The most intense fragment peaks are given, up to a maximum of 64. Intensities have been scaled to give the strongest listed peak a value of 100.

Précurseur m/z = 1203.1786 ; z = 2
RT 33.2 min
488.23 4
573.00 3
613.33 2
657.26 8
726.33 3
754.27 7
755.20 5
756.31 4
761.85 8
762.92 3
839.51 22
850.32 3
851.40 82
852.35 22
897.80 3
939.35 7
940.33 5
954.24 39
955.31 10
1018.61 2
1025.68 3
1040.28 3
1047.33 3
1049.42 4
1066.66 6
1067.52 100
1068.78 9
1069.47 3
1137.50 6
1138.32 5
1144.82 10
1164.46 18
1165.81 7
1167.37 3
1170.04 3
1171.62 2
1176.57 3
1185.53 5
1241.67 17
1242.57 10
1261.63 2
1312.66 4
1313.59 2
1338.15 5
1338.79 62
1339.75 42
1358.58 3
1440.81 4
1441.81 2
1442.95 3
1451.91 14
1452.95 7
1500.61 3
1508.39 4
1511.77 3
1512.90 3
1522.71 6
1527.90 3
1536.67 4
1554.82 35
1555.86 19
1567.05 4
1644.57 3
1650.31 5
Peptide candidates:
1. [TMT6plex]-ETYTDDLPPPPVPPPAIK[TMT6plex], 0.99
Precursor error: +5.4 ppm | Matched intensity: 78% | Bonds covered: 9 of 17 | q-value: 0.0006 | From protein: Roundabout homolog 1 (ROBO1, Q9Y6N7) | Organism: Homo sapiens | Precursor neutral mass: 2404.343 Da | Order not shown by the fragments: E1-D5, P11-V12, P15-K18
Fragment annotation: 573.00 [y9++], 657.26 [y4], 754.27 [y5], 839.51 [b5], 851.40 [y6], 852.35 [y6 iso1], 954.24 [b6], 955.31 [b6 iso1], 1049.42 [b7-H2O], 1067.52 [b7], 1144.82 [y9], 1164.46 [b8], 1241.67 [y10], 1242.57 [y10 iso1], 1261.63 [b9], 1338.79 [y11], 1339.75 [y11 iso1], 1358.58 [b10], 1451.91 [y12], 1452.95 [y12 iso1], 1536.67 [b12-H2O], 1554.82 [b12], 1555.86 [b12 iso1], 1567.05 [y13]

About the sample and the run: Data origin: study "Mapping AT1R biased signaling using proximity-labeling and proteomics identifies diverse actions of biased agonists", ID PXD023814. The sample analysed here came from Homo sapiens. The sample: material: cells (streptavidin-enriched proximity-labeled proteins); genotype: doxycycline-inducible AT1R-APEX overexpression; extract: biotin-streptavidin enrichment; method: TMT multiplexed labeling, Orbitrap. Proteolysis: trypsin. Method used for fragmentation: CID. Expect fragment mass errors of up to 0.5 m/z.